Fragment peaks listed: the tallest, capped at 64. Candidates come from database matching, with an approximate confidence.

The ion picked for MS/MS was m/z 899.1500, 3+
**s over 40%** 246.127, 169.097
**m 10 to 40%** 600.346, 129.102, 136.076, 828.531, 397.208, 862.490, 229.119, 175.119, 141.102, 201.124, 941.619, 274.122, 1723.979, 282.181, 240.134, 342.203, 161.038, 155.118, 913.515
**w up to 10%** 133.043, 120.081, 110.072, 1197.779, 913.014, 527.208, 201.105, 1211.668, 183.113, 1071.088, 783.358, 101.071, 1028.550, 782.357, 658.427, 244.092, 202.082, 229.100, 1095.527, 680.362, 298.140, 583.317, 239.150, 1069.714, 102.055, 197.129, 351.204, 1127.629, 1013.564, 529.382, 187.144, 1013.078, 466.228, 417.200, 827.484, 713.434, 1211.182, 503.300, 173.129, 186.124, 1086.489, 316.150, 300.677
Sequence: C(+57.02)IPALDSLTPANEDQKIGIEIIKR isolated at M+1
Assignment confidence: tentative
Not ruled out: C(+57.02)IPALDSLTPAN(+0.98)EDQKIGIEIIKR, speculative
Peak assignments (top candidate):
- 246.127: a(2)
- 828.531: y(7)
- 397.208: internal PALD
- 862.490: y(15)^2
- 175.119: y(1)
- 941.619: y(8)
- 274.122: b(2)
- 1723.979: y(15)
- 282.181: internal IPA
- 913.515: y(16)^2+i
- 133.043: a(1)
- 1197.779: y(10)
- 913.014: y(16)^2
- 527.208: internal PANED
- 101.071: imm Q
- 658.427: y(5)
- 298.140: internal LDS-18
- 1069.714: y(9)
- 102.055: imm E
- 529.382: y(4)
- 1013.078: y(18)^2
- 417.200: internal DSLT
- 1211.182: y(22)^2
- 316.150: internal LDS

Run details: The sample material stems from Homo sapiens. The sample: material: peripheral blood mononuclear cells; treatment: inflammatory stimulation; extract: cytoplasmic protein fraction; method: Q Exactive, shotgun LC-MS/MS. Cleavage enzyme: trypsin. MS2 fragmentation method: HCD.